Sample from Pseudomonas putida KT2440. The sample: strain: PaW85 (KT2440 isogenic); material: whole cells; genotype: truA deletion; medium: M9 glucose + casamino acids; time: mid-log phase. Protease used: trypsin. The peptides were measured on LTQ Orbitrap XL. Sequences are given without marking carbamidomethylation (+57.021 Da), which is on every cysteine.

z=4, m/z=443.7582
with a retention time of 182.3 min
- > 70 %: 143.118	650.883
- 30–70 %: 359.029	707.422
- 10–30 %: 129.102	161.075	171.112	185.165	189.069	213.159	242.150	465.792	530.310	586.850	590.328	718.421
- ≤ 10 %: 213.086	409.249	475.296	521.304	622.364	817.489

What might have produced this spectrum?
GLGMLGAIELVKDKATR
Posterior probability: 0.99

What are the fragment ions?
a2 143.118 | int. GM-CO 161.075 | b2 171.112 | int. LV-CO 185.165 | int. GM 189.069 | int. LV 213.159 | int. LGA 242.150 | y7++ 409.249 | y8++ 465.792 | y4 475.296 | y9-H2O++ 521.304 | y9++ 530.310 | y10++ 586.850 | y5 590.328 | y11++ 622.364 | y12++ 650.883 | y13++ 707.422 | y6 718.421 | y7 817.489